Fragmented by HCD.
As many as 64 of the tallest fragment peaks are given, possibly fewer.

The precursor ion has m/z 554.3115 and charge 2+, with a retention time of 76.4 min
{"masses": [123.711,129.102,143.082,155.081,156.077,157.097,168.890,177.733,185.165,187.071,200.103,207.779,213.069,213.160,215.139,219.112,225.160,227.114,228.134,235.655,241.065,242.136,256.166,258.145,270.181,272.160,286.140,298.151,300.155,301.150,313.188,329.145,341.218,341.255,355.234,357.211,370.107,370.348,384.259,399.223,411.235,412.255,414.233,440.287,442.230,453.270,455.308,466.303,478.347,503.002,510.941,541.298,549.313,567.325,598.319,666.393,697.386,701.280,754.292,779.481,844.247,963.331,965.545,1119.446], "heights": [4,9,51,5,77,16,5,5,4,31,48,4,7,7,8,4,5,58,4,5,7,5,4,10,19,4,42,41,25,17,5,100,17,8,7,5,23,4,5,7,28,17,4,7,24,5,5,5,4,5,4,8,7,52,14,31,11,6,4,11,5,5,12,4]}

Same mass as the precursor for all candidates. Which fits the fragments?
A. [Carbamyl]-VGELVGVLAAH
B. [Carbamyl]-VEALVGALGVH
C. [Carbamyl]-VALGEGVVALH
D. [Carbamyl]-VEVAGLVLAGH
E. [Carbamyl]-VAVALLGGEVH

Candidate A. Matched b and y ions by option: 15 for A, 3 for B, 3 for C, 5 for D and 4 for E.

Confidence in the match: firm
Fragment ions:
- y1, 156.08
- y2, 227.11
- y3, 298.15
- y4, 411.24
- y6, 567.33
- y7, 666.39
- y8, 779.48
- y10, 965.55
- b1, 143.08
- b2, 200.10
- b3, 329.15
- b4, 442.23
- b5, 541.30
- b6, 598.32
- b7, 697.39
- a3, 301.15
- a4, 414.23
- int VG-28, 129.10
- int VG, 157.10
- int LV-28, 185.17
- int GE, 187.07
- int LV, 213.16
- int VGV, 256.17
- int LVG, 270.18
- int GEL, 300.16
- int GVLA, 341.22
- int VLAA, 355.23
- int GELV, 399.22